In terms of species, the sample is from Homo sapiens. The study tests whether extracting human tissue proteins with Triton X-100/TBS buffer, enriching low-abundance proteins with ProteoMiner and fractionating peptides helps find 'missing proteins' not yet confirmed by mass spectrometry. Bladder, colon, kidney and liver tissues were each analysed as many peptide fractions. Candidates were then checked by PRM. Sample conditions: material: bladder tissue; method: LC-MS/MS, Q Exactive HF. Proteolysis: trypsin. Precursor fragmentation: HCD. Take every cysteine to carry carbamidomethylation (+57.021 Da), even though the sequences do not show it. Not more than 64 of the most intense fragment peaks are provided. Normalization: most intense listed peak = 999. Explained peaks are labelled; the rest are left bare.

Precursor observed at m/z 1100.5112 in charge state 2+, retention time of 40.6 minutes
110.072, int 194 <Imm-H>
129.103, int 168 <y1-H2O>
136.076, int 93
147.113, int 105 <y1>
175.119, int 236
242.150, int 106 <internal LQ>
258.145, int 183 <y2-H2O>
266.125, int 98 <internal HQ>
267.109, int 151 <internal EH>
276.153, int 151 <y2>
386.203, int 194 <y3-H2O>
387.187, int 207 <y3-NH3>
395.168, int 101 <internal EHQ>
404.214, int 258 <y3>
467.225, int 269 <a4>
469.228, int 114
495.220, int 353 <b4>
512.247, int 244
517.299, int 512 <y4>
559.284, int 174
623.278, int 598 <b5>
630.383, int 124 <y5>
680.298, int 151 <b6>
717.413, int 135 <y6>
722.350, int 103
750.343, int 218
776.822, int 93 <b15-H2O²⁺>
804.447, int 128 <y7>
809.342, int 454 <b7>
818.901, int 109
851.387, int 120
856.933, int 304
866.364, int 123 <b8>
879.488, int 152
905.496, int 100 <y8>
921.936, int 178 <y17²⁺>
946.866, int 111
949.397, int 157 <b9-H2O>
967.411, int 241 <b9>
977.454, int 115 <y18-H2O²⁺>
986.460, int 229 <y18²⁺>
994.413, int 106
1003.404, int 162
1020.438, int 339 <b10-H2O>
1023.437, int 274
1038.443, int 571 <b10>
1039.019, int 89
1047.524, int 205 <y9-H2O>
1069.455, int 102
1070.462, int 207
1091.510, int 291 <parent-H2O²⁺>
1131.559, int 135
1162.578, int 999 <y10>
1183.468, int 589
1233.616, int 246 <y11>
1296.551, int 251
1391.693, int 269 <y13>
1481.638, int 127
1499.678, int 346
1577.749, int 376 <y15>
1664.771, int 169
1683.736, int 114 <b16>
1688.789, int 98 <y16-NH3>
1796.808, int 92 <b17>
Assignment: LDEHQGEGTAPCTSSILQEK (confident)
Molecular formula: C90H146N26O36S
Bond coverage: 17 of 19
Species: Homo sapiens
Order not shown by the fragments: L1-D2, P11-C12